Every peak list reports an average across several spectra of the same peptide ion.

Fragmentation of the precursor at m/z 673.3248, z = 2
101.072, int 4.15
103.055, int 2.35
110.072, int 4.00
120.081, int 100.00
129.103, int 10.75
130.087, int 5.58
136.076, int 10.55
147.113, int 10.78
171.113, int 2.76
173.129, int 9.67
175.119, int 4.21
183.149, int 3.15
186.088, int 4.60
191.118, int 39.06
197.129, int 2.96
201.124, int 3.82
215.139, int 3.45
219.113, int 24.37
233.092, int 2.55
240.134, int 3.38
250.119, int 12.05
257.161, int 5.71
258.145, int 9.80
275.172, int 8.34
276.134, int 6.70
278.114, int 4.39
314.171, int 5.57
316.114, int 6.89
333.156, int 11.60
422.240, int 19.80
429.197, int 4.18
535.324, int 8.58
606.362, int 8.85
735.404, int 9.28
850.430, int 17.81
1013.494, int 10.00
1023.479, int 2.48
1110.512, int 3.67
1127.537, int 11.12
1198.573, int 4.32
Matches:
1. FANYDEALFQK (99%)
Order taken from the database: none
Peak assignments: 147.113 y1 +K, 275.172 y2 +Q, 422.240 y3 +F, 535.324 y4 +L, 606.362 y5 +A, 735.404 y6 +E, 850.430 y7 +D, 1013.494 y8 +Y, 1127.537 y9 +N, 1198.573 y10 +A, 219.113 b2 +FA, 333.156 b3 +N, 129.103 y1-H2O, 130.087 y1-NH3, 257.161 y2-H2O, 258.145 y2-NH3, 1110.512 y9-NH3, 191.118 a2, 186.088 internal AN, 250.119 internal NY-CO, 276.134 internal FQ, 278.114 internal NY, 314.171 internal EAL, 316.114 internal DEA, 429.197 internal DEAL, 101.072 immonium Q, 120.081 immonium F, 136.076 immonium Y

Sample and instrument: Derived from Escherichia coli. The experiment used HCD for fragmentation.